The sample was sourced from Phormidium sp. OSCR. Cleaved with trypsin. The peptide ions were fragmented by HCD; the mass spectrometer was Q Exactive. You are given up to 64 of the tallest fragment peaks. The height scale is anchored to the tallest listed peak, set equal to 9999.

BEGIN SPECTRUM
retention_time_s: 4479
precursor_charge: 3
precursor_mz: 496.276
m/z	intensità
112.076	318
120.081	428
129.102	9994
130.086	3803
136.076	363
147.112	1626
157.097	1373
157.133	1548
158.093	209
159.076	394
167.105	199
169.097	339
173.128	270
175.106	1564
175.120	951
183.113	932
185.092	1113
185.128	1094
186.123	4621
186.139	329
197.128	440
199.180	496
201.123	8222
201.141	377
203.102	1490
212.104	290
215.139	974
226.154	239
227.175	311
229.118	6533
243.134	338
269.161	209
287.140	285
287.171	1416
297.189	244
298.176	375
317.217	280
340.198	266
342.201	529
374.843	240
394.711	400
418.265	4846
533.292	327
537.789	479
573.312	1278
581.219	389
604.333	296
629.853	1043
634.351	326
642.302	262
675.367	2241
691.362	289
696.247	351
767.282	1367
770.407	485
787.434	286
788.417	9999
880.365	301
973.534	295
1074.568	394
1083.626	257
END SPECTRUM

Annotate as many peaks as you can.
{"y1-H2O": 129.102, "y1-NH3": 130.086, "y1": 147.112, "int LA-CO": 157.133, "int TG": 159.076, "int LA": 185.128, "int GK": 186.123, "a2": 201.123, "int EL-CO": 215.139, "int KP": 226.154, "b2": 229.118, "int EL": 243.134, "int TGK-H2O": 269.161, "int TGK": 287.171, "y3": 317.217, "int GKPG": 340.198, "b3": 342.201, "y8++": 394.711, "y4": 418.265, "y5": 533.292, "y11++": 537.789, "y12++": 573.312, "y13++": 629.853, "y7": 691.362, "y8-H2O": 770.407, "y8": 788.417, "y10": 973.534, "y11": 1074.568}

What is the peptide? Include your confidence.
VELATGKPGTN[+0.9840]TGLK [firm, 99%]